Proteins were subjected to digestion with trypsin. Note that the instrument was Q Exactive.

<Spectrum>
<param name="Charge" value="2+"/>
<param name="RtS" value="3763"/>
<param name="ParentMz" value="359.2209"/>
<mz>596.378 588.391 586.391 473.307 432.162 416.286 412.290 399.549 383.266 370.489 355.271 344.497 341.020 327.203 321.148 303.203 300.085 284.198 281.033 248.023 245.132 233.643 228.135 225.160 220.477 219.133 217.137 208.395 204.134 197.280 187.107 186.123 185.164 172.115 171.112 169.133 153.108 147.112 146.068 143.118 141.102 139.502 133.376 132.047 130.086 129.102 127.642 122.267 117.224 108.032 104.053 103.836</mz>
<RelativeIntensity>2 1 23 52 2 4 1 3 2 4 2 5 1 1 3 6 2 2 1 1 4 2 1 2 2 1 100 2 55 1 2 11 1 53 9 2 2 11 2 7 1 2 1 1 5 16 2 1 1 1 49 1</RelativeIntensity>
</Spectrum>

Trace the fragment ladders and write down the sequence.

Precursor neutral mass is 716.427 Da (m/z 359.2209, charge state 2+).

We read the y series from the C-terminus, starting from water plus a proton (19.018):
y1 147.112: +128.094 = K
y2 204.134: +57.022 = G
y3 303.203: +99.069 = V
y4 416.286: +113.083 = L/I
y5 473.307: +57.021 = G
y6 586.391: +113.084 = L/I
Step from the final y ion to the whole peptide (MH+): 131.04 = M

The peptide comes out as MIGLVGK, calculated mass 716.425 Da. Telling L from I takes more than these masses.

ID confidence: 99%
Peak identities:
ion	m/z
imm. M	104.053
y1-H2O	129.102
y1-NH3	130.086
int(IG-CO)	143.118
y1	147.112
int(IG)	171.112
y2-H2O	186.123
y2-NH3	187.107
y2	204.134
a2	217.137
b2	245.132
int(IGL)	284.198
y3	303.203
int(GLVG)	327.203
int(IGLV)	383.266
y4	416.286
y5	473.307
y6	586.391